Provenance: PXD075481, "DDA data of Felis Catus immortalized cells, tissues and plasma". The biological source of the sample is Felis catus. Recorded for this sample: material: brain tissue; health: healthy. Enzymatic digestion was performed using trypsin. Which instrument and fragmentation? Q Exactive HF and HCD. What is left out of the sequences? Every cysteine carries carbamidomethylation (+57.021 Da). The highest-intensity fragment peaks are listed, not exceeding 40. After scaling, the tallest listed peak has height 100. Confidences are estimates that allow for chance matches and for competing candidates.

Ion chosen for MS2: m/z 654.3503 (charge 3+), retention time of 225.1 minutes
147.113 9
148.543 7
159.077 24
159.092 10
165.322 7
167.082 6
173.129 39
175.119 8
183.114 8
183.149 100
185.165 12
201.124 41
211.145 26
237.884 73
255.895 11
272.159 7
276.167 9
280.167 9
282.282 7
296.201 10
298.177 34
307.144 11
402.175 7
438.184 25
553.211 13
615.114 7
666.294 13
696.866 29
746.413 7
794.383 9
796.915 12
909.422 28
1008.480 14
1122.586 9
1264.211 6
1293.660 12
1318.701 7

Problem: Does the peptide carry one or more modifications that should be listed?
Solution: No modification to report.

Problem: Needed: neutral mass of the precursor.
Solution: By the relation M = (m/z − 1.00728) × 3, M is 1960.029 Da.

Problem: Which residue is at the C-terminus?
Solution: The residue is lysine (K).

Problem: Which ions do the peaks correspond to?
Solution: y1 147.113 | y2 307.144 | y3 438.184 | y4 553.211 | y5 666.294 | y6 794.383 | y7 909.422 | y8 1008.480 | y11 1293.660 | y12++ 696.866 | y14++ 796.915 | b2 159.077 | int(VTA) 272.159 | int(SPL-H2O) 280.167 | int(SPL) 298.177

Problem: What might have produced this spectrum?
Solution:
1) ASPLSIVTALVDKIDMCK, 99%

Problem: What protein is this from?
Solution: HotDog ACOT-type domain-containing protein (ACOT9, A0ABI7VY20), residues 149 to 166.

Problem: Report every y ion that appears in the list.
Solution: y1, y2, y3, y4, y5, y6, y7, y8, y11, y12 and y14.

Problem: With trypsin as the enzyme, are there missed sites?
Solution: 1: after K13.

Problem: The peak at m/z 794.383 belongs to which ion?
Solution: At m/z 794.383 the ion is y6, which denotes the last 6 residues (KIDMCK), charge 1+.